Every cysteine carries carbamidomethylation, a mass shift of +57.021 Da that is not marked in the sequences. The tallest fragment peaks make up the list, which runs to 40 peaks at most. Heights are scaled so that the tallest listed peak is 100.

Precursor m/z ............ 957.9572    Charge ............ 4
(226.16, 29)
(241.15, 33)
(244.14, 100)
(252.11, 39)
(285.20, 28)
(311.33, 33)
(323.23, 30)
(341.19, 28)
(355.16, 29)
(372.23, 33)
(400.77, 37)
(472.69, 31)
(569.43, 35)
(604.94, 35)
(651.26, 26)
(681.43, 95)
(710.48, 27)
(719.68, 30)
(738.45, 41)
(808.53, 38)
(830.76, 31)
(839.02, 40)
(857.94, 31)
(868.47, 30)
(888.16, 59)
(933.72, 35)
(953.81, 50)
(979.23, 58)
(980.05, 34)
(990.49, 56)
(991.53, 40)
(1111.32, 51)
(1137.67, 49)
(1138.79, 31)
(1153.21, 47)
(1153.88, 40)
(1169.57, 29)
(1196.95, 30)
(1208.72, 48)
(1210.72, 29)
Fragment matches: nothing assigned
Putative peptide: no peptide assigned

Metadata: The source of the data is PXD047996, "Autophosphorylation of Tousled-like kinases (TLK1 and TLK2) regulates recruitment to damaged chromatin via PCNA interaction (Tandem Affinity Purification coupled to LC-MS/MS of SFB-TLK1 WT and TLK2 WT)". The biological source of the sample is Homo sapiens. The study asks how Tousled-like kinases TLK1 and TLK2 are recruited to damaged chromatin. This dataset holds tandem affinity purification mass spectrometry of tagged wild-type TLK1 and TLK2 expressed in HEK293T cells to identify their interaction partners. SFB-tagged bait transfected into HEK293T; streptavidin then S-protein tandem affinity purification; short in-gel trypsin digestion; C18 nanoLC (Xselect CSH, 100 min) on Orbitrap Fusion, top-10 DDA with HCD, ion-trap MS2. The sample: strain: HEK293T; material: cell lysate, soluble fraction; genotype: overexpression of SFB-tagged TLK1 wild type; treatment: bait SFB-TLK1; time: 24 hours after transfection; medium: DMEM with 10% fetal bovine serum; extract: tandem affinity purification (streptavidin, S-protein). The data come from Orbitrap Fusion. Fragment tolerance: 0.5 m/z.